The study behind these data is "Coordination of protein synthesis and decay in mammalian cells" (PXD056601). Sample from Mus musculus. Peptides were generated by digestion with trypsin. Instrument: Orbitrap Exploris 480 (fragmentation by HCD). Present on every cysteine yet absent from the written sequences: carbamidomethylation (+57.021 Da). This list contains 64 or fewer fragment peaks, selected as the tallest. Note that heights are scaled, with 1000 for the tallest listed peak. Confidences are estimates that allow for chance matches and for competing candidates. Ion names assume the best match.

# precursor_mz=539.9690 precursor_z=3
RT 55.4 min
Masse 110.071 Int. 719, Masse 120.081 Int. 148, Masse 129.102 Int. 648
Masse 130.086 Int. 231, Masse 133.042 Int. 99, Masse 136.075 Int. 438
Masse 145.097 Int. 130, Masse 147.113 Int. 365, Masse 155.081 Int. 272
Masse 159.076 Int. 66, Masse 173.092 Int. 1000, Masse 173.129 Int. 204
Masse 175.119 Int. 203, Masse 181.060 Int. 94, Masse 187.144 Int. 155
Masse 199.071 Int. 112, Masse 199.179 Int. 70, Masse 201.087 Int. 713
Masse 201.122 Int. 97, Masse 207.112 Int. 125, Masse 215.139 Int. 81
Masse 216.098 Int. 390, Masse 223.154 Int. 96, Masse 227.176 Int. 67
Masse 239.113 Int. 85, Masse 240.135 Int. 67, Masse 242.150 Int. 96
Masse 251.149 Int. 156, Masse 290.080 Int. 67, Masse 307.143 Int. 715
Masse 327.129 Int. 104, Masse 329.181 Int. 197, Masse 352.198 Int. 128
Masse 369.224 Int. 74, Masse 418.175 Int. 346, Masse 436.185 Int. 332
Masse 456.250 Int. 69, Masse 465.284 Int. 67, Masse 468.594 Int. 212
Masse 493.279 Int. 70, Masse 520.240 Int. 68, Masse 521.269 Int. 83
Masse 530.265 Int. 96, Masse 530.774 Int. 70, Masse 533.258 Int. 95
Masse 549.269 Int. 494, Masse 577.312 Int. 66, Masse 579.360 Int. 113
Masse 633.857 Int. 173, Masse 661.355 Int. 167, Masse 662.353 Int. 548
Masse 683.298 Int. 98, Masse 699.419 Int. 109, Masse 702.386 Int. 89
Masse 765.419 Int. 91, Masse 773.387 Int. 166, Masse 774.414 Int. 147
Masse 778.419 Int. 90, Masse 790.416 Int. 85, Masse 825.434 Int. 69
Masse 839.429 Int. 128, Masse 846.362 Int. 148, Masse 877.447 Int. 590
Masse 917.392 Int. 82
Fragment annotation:
110.071  immonium H
129.102  y1-H2O
130.086  y1-NH3
147.113  y1
187.144  a2
215.139  b2
352.198  b3
456.250  y7²⁺
465.284  b4
468.594  y11³⁺
533.258  y4
577.312  y9²⁺
633.857  y10²⁺
661.355  y5
702.386  y11²⁺
ID: LTHLIEHLKEQEK (confidence 0.99)
PTMs: none | Chemical formula: C72H120N20O22 | Precursor mass error: -2.1 ppm | Matched intensity: 25% | Source protein: Pericentriolar material 1 protein (Pcm1, Q9R0L6) | Residues: 239-251 | Protein's organism: Mus musculus | Neutral mass: 1616.885 Da | Order not shown by the fragments: L1-T2, I5-E6, H7-L8, E10-E12